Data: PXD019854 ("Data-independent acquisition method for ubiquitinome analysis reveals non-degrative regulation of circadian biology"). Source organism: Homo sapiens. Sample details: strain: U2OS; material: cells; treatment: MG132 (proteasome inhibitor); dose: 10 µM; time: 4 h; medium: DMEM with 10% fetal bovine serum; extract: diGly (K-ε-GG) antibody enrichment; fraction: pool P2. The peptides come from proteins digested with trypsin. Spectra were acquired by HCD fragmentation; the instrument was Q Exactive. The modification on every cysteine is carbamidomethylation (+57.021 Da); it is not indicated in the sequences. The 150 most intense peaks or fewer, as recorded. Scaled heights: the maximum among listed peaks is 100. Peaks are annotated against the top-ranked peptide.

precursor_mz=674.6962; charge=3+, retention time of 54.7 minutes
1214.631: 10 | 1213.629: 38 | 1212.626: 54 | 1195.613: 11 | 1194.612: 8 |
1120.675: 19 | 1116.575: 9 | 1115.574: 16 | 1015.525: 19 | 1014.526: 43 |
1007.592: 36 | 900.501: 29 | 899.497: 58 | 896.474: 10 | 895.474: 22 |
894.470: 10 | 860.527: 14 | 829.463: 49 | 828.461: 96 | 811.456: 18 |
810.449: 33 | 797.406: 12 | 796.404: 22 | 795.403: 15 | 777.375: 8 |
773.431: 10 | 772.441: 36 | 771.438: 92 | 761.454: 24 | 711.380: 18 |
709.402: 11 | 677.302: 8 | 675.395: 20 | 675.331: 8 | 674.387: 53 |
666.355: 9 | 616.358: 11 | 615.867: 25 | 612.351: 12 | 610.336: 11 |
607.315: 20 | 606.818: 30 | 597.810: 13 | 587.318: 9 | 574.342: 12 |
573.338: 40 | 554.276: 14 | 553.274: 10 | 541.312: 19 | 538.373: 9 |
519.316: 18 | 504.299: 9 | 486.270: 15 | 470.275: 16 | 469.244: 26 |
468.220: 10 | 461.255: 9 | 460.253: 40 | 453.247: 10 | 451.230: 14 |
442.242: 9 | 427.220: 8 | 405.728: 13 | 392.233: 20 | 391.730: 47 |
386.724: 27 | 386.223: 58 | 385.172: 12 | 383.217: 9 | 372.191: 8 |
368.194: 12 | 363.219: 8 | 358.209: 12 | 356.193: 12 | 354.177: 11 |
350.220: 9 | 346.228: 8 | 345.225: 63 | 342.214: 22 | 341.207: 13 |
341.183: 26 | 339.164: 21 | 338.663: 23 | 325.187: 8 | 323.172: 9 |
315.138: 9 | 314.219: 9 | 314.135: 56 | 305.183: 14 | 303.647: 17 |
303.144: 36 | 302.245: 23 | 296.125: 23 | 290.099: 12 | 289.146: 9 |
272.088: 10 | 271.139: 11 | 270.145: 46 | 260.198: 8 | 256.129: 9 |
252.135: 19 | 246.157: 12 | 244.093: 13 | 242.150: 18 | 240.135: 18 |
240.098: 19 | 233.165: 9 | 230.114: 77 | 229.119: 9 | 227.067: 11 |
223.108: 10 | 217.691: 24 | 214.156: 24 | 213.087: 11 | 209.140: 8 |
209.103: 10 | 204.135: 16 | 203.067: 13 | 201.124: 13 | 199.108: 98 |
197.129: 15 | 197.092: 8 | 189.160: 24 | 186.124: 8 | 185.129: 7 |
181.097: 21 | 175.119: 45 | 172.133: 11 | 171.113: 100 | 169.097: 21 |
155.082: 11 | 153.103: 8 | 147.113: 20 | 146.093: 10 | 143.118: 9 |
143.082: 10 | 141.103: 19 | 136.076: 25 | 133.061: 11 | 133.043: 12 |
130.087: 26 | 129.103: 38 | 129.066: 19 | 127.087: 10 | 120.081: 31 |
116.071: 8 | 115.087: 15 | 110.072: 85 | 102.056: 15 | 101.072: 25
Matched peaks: a2 = 171.113, b2 = 199.108, y8 = 828.461, y7 = 771.438, y3 = 345.225, y7++ = 386.223, y9 = 899.497, PTD internal = 314.135, y12 = 1212.626, y8 isotope = 829.463, b3 = 270.145, y1 = 175.119, y10 = 1014.526, y4 = 460.253, y5 = 573.338, y12 isotope = 1213.629, y7 isotope = 772.441, b7 = 810.449, y12++ = 606.818, y9 isotope = 900.501, y7++ isotope = 386.724, b5 = 469.244, b4 = 341.183, imm(Q) = 101.072, PTD-H2O internal = 296.125, K[GG]V internal = 342.214, b2-H2O = 181.097, PA internal = 169.097, y12++ isotope = 607.315, y10 isotope = 1015.525, AG internal = 129.066, b3-H2O = 252.135, PA-CO internal = 141.103, AQK[GG]V internal = 541.312, PAA internal = 240.135, a3 = 242.150, b7 isotope = 811.456, b6 = 711.380, QK[GG]V internal = 470.275, y11 = 1115.574, AA-CO internal = 115.087, VP internal = 197.129, b5-H2O = 451.230, LD-CO internal = 201.124, DAG internal = 244.093, b7++ = 405.728, b11++ = 597.810, PTDA internal = 385.172, y2 = 246.157, y5 isotope = 574.342, PAAQ internal = 368.194, b6++ = 356.193, b11 isotope = 1195.613, PAAQK[GG]V internal = 709.402, AAQ internal = 271.139, PAAQK[GG] internal = 610.336, GP internal = 155.082, GP-CO internal = 127.087, y12 2nd isotope = 1214.631, AA internal = 143.082, y4-H2O = 442.242, b4-H2O = 323.172, GPT internal = 256.129, PTD internal isotope = 315.138, K[GG]V-CO internal = 314.219, LD internal = 229.119, y4 isotope = 461.255, y11 isotope = 1116.575, b11 = 1194.612, y3 isotope = 346.228, PTLD internal = 427.220
Best match: TPAAQK[GG]VPTDAGPTLDVAR
Confidence: secure, 99%
Could also be: -
Modifications: a diglycine remnant of ubiquitin on K6
Mass error: +6.2 ppm
Protein match: Protein NYNRIN (NYNRIN, Q9P2P1)
Precursor neutral mass: 2021.067 Da
Likely co-fragmented peptide: SDSYVELSQYR (2+, m/z 673.82): b2 = 203.067, b3 = 290.099, y4 = 553.274, y5 = 666.355, y6 = 795.403, y7 = 894.470